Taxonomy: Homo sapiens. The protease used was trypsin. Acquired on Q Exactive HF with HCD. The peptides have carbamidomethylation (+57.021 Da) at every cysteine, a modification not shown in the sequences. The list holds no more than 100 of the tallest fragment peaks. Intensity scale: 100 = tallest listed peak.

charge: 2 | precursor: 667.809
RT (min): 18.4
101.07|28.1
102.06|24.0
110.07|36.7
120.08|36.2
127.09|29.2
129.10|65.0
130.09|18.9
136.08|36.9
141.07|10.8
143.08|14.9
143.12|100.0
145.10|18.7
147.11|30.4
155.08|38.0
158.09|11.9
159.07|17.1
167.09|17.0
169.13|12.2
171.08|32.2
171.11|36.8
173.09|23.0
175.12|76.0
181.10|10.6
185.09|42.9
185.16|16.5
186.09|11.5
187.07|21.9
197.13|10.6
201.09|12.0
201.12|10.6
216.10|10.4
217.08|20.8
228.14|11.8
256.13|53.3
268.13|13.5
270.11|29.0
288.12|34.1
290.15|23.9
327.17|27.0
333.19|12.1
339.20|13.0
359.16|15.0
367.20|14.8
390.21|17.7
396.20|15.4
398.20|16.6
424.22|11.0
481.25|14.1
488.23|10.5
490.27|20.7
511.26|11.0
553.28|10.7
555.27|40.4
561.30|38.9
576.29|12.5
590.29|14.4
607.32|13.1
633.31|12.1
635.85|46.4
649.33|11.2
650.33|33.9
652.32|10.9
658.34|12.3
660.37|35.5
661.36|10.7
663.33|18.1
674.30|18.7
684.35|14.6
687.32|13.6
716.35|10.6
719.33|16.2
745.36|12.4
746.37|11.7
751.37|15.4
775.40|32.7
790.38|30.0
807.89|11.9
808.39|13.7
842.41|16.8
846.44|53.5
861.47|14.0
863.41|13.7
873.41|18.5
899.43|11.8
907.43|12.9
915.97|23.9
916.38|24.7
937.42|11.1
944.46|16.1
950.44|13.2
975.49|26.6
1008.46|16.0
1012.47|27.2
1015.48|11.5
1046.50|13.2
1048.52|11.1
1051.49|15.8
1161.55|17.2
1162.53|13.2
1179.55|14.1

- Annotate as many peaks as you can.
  [(175.12, "y1"), (333.19, "y3"), (590.29, "y5"), (719.33, "y6"), (790.38, "y7"), (937.42, "y8"), (1008.46, "y9"), (185.09, "b2"), (256.13, "b3"), (327.17, "b4"), (398.20, "b5"), (158.09, "y1-NH3"), (873.41, "y8-CH4SO"), (944.46, "y9-CH4SO"), (1015.48, "y10-CH4SO"), (228.14, "a3"), (101.07, "Imm-Q"), (102.06, "Imm-E")]

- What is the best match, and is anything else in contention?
  [+42.0106]-AAAAAM[+15.9949]AEQESAR
How sure: 0.99
Could also be: none

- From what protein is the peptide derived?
  Golgi to ER traffic protein 4 homolog (GET4, Q7L5D6), residues 2 to 14.

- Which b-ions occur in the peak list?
  b2, b3, b4 and b5.

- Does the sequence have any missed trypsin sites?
  There are none.